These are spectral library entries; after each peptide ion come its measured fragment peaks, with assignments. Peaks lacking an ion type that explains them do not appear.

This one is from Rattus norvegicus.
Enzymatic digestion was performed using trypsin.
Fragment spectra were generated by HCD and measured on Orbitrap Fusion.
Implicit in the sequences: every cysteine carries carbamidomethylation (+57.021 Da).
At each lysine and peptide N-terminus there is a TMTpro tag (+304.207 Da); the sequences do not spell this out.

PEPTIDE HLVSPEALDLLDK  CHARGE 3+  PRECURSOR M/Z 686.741
ion 157.097: 6 (SP-CO internal)
ion 167.081: 7 (SP-H2O internal)
ion 185.092: 28 (SP internal)
ion 199.108: 16 (PE-CO internal)
ion 201.087: 7 (EA internal)
ion 201.123: 11 (LD-CO internal)
ion 221.640: 6 (b1^2+)
ion 227.102: 49 (PE internal)
ion 229.118: 8 (LD internal)
ion 278.182: 13 (b2^2+)
ion 296.124: 7 (SPE-H2O internal)
ion 298.139: 69 (PEA internal)
ion 300.155: 5 (ALD internal)
ion 305.214: 17 (tag ion)
ion 314.134: 23 (SPE internal)
ion 327.716: 7 (b3^2+)
ion 362.227: 32 (b4-H2O^2+)
ion 371.232: 28 (b4^2+)
ion 385.171: 14 (SPEA internal)
ion 411.223: 6 (PEAL internal)
ion 414.278: 19 (a1)
ion 419.758: 7 (b5^2+)
ion 442.273: 99 (b1)
ion 451.319: 82 (y1)
ion 475.275: 4 (b6-H2O^2+)
ion 484.280: 40 (b6^2+)
ion 510.793: 4 (b7-H2O^2+)
ion 519.798: 32 (b7^2+)
ion 526.250: 31 (PEALD internal)
ion 527.362: 12 (a2)
ion 548.336: 4 (y2-H2O)
ion 555.357: 87 (b2)
ion 566.346: 92 (y2)
ion 626.430: 13 (a3)
ion 633.854: 19 (b9^2+)
ion 654.425: 100 (b3)
ion 679.430: 50 (y3)
ion 713.462: 6 (a4)
ion 723.447: 45 (b4-H2O)
ion 741.457: 68 (b4)
ion 792.514: 12 (y4)
ion 907.541: 10 (y5)
ion 967.553: 5 (b6)
ion 1038.589: 4 (b7)
Confidence in the match: 0.99